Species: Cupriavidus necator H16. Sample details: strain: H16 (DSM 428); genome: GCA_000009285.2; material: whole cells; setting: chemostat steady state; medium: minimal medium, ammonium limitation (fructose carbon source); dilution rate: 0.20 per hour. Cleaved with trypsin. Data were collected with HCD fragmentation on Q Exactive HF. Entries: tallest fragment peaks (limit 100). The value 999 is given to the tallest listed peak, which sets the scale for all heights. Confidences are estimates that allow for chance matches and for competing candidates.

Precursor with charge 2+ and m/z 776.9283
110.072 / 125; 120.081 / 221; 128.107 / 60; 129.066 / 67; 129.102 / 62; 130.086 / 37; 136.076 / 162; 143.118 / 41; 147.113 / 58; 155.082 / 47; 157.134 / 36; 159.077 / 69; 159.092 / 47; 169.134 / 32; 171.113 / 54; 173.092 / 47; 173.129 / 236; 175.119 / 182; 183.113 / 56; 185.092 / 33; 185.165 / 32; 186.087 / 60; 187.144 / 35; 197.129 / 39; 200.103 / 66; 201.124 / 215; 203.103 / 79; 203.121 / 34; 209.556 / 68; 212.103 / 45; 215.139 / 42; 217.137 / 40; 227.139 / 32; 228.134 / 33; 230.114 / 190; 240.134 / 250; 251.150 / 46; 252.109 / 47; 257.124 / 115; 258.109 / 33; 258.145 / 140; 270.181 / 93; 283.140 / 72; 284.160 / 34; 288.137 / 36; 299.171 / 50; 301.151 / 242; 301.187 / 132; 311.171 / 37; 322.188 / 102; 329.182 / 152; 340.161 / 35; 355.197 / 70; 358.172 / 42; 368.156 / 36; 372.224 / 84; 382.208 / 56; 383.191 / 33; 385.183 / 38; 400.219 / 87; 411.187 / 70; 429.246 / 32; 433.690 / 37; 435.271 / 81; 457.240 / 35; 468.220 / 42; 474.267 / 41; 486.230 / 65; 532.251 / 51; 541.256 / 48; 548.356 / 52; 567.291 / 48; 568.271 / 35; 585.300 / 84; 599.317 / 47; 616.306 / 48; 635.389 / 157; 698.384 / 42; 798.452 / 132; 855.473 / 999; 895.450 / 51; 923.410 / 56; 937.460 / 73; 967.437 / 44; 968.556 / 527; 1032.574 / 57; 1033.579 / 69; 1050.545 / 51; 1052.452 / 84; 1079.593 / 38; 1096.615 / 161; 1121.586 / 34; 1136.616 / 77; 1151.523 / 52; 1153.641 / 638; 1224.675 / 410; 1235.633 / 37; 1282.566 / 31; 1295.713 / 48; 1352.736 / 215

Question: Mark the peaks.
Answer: 175.119 is y1 +R | 322.188 is y2 +F | 435.271 is y3 +L | 548.356 is y4 +L | 635.389 is y5 +S | 798.452 is y6 +Y | 855.473 is y7 +G | 968.556 is y8 +I | 1096.615 is y9 +Q | 1153.641 is y10 +G | 1224.675 is y11 +A | 1295.713 is y12 +A | 1352.736 is y13 +G | 201.124 is b2 +VT | 258.145 is b3 +G | 329.182 is b4 +A | 400.219 is b5 +A | 457.240 is b6 +G | 585.300 is b7 +Q | 698.384 is b8 +I | 1079.593 is y9-NH3 | 1136.616 is y10-NH3 | 183.113 is b2-H2O | 240.134 is b3-H2O | 311.171 is b4-H2O | 382.208 is b5-H2O | 567.291 is b7-H2O | 568.271 is b7-NH3 | 173.129 is a2 | 301.187 is a4 | 372.224 is a5 | 429.246 is a6 | 129.066 is GA internal | 143.118 is IG-CO internal | 159.077 is TG internal | 171.113 is IG internal | 186.087 is GQ internal | 200.103 is GAA internal | 212.103 is TGA-H2O internal | 230.114 is TGA internal | 257.124 is AGQ internal | 299.171 is GQI internal | 301.151 is TGAA internal | 120.081 is immonium F | 136.076 is immonium Y

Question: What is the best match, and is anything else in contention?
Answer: VTGAAGQIGYSLLFR
Certainty: 99%